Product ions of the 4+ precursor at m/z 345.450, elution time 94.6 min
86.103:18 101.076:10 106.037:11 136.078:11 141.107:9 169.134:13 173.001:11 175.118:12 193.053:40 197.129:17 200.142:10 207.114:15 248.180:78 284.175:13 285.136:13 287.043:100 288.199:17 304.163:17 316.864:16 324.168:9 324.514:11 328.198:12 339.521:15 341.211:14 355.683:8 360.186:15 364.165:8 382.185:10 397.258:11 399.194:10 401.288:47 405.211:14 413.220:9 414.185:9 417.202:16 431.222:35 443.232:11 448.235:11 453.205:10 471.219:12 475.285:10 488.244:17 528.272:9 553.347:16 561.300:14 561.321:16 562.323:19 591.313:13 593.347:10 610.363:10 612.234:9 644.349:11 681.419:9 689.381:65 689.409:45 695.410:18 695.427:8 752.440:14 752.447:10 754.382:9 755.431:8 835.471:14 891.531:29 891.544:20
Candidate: no confident match

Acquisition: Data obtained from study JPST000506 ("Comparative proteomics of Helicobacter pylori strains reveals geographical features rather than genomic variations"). Experimental condition: organism: Helicobacter pylori. Digestion of the proteins employed trypsin.